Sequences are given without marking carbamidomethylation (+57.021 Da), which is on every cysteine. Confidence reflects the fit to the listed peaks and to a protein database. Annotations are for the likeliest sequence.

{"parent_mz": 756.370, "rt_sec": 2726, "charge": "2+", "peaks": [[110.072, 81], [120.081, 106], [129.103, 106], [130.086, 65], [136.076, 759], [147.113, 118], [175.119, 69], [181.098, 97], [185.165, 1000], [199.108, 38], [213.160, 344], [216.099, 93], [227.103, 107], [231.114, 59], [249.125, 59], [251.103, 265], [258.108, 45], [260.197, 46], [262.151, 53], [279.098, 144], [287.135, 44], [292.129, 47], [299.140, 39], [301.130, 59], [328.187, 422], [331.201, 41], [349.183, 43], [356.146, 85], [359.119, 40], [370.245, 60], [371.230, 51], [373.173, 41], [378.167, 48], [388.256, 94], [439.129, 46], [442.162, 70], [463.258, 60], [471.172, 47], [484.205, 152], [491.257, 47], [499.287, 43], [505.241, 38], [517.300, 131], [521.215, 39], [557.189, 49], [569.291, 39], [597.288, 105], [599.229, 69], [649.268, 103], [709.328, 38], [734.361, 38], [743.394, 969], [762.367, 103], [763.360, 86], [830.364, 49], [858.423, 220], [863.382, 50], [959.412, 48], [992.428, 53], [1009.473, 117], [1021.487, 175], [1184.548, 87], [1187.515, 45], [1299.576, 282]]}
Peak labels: [(147.113, "y1 +K"), (260.197, "y2 +L"), (388.256, "y3 +Q"), (517.300, "y4 +E"), (743.394, "y6 +PE"), (858.423, "y7 +D"), (1021.487, "y8 +Y"), (1184.548, "y9 +Y"), (1299.576, "y10 +D"), (213.160, "b2 +LV"), (328.187, "b3 +D"), (129.103, "y1-H2O"), (130.086, "y1-NH3"), (370.245, "y3-H2O"), (371.230, "y3-NH3"), (499.287, "y4-H2O"), (185.165, "a2"), (199.108, "PE-CO internal"), (227.103, "PE internal"), (251.103, "DY-CO internal"), (258.108, "EQ internal"), (279.098, "DY internal"), (356.146, "PEE internal"), (378.167, "VDY internal"), (442.162, "DYY internal"), (471.172, "DPEE internal"), (484.205, "PEEQ internal"), (557.189, "DYYD internal"), (597.288, "PEEQL internal"), (136.076, "immonium Y")]
Putative peptide: LVDYYDPEEQLK
ID confidence: 99%
PTMs: none | Calculated mass: 1510.7191 Da | Matched intensity: 75% | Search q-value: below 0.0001 | Measured neutral mass: 1510.725 Da

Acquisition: The enzyme used for digestion was trypsin. Note that fragmentation was by HCD.